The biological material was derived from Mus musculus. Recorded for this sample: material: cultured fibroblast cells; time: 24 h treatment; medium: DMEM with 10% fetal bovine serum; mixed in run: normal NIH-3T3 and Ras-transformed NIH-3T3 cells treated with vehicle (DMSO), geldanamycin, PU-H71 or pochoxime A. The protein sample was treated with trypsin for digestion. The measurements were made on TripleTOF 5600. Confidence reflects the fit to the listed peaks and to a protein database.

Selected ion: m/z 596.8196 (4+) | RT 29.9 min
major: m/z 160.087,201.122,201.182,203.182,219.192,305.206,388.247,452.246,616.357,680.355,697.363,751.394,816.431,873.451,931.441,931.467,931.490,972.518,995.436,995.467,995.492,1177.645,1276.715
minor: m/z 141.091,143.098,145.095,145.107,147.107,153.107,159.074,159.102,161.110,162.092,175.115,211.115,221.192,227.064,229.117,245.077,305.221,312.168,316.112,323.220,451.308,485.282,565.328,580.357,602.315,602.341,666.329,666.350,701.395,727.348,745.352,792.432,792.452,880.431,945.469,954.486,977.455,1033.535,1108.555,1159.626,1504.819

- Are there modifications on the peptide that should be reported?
  Yes. Mods: an iTRAQ 8-plex tag on the N-terminus, oxidation on M1 and an iTRAQ 8-plex tag on K16.

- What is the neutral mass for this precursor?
  Computed: 2383.249 Da. Method: (m/z − 1.00728) × 4.

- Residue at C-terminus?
  It is lysine (K).

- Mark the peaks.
  316.112 [int(DAE)] | 451.308 [y1] | 452.246 [b1] | 565.328 [b2] | 580.357 [y2] | 616.357 [b3-CH4SO] | 680.355 [b3] | 751.394 [b4] | 792.432 [y4] | 816.431 [b5-CH4SO] | 880.431 [b5] | 931.467 [b6-CH4SO] | 977.455 [b6-H2O] | 995.467 [b6] | 1108.555 [b7] | 1159.626 [y8-H2O] | 1177.645 [y8] | 1276.715 [y9] | 1504.819 [y11]

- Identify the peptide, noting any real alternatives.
  [iTRAQ8plex]-M[Oxidation]LDAEDIVGTARPDEK[iTRAQ8plex] - 99%

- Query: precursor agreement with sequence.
  Calculated m/z: 596.8201; error: -0.9 ppm.